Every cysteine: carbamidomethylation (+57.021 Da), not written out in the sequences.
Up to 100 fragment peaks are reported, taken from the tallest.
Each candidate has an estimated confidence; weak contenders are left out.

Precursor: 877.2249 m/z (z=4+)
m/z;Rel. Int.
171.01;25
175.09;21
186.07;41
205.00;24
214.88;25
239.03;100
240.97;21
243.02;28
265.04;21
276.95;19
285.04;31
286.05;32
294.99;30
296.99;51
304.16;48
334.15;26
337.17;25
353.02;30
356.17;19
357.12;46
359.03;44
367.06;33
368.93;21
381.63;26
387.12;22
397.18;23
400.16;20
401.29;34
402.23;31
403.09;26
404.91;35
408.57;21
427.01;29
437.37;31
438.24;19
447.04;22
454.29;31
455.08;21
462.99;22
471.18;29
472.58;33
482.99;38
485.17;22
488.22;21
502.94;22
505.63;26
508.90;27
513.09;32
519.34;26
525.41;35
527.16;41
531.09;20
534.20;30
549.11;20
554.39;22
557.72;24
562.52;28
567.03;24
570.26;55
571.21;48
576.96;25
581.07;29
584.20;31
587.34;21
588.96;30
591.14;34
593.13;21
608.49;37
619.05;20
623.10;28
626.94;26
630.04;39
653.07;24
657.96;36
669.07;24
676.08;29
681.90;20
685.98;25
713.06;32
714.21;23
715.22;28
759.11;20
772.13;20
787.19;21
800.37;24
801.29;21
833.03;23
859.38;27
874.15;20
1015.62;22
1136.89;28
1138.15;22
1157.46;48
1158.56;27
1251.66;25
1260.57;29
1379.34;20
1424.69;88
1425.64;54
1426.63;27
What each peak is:
m/z 175.09: y1 +R
m/z 1157.46: y11
m/z 1424.69: y14 +PAV
m/z 713.06: y14^2
m/z 1260.57: y23^2
m/z 286.05: b3 +ADV
m/z 357.12: b4 +A
m/z 471.18: b5 +N
m/z 570.26: b6 +V
m/z 285.04: y2-18
m/z 1158.56: y11 M+1
m/z 1425.64: y14 M+1
Best match: ADVANVVGFIDDQQFGEFKPAVGTTALVNVVKR via the M+1 peak
Confidence: doubtful, 30%
Observed mass: 3504.870 Da (M+1 peak)

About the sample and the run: Species listed for the study: Vibrio cholerae O1 biovar El Tor str. N16961 and Vibrio phage ICP1_2006_E. Recorded for this sample: strain: ICP1_2006_Dha_E deltaCRISPR deltacas2-3; material: purified ICP1 virions; genotype: PLE-negative host; treatment: infection with ICP1_2006_Dha_E deltaCRISPR deltacas2-3 at MOI 2.5. Enzyme: trypsin. MS/MS on Orbitrap Fusion Lumos, fragmentation by HCD. MS2 resolution: low (0.5 m/z tolerance).